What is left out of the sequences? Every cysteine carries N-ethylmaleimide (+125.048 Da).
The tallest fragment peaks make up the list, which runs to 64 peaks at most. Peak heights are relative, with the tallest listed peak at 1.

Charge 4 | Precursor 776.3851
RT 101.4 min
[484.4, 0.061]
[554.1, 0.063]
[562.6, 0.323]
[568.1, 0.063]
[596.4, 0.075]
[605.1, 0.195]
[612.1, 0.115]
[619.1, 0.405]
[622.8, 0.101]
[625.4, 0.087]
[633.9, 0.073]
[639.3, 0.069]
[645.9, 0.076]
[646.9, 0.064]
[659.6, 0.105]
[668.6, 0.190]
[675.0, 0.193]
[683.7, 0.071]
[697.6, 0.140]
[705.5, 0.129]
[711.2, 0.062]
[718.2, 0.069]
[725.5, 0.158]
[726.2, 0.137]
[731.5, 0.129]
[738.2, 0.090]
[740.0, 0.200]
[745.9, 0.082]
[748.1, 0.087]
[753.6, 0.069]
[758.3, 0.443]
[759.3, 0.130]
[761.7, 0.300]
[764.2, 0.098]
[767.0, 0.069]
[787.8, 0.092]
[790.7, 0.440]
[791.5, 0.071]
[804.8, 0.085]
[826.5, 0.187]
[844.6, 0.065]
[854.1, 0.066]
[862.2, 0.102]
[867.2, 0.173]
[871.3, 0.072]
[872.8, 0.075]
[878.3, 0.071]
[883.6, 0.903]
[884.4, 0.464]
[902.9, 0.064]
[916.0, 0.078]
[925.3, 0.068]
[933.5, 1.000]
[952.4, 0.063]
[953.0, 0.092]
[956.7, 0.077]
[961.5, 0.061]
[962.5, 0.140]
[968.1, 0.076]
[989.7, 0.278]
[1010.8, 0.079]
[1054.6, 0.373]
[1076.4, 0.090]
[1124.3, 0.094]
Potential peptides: {"ITTDHSLVQELVDAGQITEEEAEVHPNK": "fairly high"}
PTMs: none
Theoretical neutral mass: 3101.5153 Da
Intensity explained: 34%
Bonds covered: 8 of 27
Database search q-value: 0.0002
Observed mass: 3101.511 Da
Residues whose order the peaks leave open: I1-H5, S6-Q9, A14-G15, Q16-T18, E19-K28
Fragment matches: y15^2 (826.5), y16^2 +D (883.6), y17^2 +V (933.5), y17^3 (622.8), y19^2 +EL (1054.6), b5 (568.1), b10^2 (562.6), b15^2 (790.7), b18^2 +QIT (961.5)

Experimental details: Proteins were proteolysed with trypsin. Instrument: Orbitrap Fusion Lumos, CID. Fragment tolerance: 0.5 m/z.